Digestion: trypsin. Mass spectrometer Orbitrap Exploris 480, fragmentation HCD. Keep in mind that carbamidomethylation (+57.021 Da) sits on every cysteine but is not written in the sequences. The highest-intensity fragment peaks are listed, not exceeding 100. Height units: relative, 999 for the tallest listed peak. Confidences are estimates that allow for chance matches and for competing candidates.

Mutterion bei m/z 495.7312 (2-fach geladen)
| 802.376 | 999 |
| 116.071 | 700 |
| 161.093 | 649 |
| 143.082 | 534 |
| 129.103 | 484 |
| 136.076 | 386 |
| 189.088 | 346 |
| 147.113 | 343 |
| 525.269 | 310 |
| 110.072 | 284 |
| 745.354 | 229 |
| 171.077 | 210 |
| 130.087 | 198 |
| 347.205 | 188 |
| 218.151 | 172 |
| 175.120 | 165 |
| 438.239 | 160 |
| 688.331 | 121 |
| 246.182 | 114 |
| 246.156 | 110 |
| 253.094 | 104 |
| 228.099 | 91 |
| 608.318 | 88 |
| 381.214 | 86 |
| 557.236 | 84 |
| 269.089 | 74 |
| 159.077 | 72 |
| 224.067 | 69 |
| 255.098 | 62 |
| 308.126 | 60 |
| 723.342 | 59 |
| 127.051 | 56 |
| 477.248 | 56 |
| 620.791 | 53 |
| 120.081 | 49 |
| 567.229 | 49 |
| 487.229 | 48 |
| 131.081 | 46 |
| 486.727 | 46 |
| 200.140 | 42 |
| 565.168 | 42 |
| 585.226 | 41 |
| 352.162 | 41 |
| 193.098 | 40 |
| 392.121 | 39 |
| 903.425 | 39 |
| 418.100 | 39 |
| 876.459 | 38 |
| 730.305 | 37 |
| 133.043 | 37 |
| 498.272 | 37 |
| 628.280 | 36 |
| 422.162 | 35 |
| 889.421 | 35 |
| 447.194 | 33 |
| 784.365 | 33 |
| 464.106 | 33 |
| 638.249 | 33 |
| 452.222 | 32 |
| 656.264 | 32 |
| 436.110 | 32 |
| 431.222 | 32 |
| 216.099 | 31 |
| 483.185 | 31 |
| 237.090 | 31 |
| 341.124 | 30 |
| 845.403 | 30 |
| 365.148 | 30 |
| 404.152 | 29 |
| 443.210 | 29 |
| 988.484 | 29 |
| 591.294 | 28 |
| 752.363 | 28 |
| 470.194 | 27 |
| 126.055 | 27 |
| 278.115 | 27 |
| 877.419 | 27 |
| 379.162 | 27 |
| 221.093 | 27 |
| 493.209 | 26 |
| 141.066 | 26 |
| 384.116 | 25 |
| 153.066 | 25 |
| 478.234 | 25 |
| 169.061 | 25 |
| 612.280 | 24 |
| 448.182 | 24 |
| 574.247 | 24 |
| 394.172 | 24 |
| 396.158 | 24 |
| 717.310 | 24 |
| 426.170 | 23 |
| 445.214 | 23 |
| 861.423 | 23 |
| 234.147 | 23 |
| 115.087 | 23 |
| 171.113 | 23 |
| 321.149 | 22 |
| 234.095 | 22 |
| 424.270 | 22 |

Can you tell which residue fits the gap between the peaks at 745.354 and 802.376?
Subtraction gives 57.022, which matches the residue mass of glycine (G) (57.021).

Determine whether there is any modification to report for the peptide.
None to report.

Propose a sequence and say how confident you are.
STGGYSGYAK 0.99

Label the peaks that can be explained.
[(129.103, "y1-H2O"), (130.087, "y1-NH3"), (131.081, "int. TG-CO"), (136.076, "imm. Y"), (141.066, "int. TG-H2O"), (147.113, "y1"), (159.077, "int. TG"), (161.093, "a2"), (171.077, "b2-H2O"), (189.088, "b2"), (193.098, "int. GY-CO"), (200.140, "y2-H2O"), (216.099, "int. TGG"), (218.151, "y2"), (221.093, "int. GY"), (228.099, "b3-H2O"), (278.115, "int. GGY"), (308.126, "int. GYS"), (365.148, "int. GGYS"), (379.162, "int. TGGY"), (381.214, "y3"), (438.239, "y4"), (443.210, "y9-H2O^2"), (448.182, "b5-H2O"), (486.727, "parent-H2O^2"), (487.229, "parent-H2O^2 M+1"), (525.269, "y5"), (688.331, "y6"), (745.354, "y7"), (784.365, "y8-H2O"), (802.376, "y8"), (903.425, "y9")]

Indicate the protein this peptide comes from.
Hemocytin (P98092), residues 1503 to 1512.

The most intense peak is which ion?
m/z 802.376 is due to y8, that is, the last 8 residues (GGYSGYAK), charge 1+.

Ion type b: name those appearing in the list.
b2.